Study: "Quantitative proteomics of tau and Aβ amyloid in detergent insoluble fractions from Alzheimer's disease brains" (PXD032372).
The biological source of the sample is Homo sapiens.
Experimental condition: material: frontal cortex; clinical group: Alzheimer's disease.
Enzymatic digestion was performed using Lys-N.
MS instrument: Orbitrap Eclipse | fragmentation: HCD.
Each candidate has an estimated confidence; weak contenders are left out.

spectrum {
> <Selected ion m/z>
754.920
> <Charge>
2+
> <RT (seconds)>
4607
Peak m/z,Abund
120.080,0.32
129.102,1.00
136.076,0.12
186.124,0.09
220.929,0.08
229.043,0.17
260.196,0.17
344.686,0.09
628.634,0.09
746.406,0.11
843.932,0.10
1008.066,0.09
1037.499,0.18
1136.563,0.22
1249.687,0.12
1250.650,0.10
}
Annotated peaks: 260.196 -> y2 | 1249.687 -> y11 | 1037.499 -> b9 | 1136.563 -> b10 | 746.406 -> parent-NH3^2+ | 136.076 -> immonium Y
Ranking:
1) KMVVESAYEVIKL | 90%
PTMs: none
Elemental formula: C69H117N15O20S
Calculated monoisotopic mass: 1507.8320 Da
Bonds covered: 4 of 12
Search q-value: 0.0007
Protein: L-lactate dehydrogenase B chain (LDHB, P07195)
Protein positions: 233-245
Taxon: Homo sapiens
Residues whose order the peaks leave open: K1-M2, V3-E9, K12-L13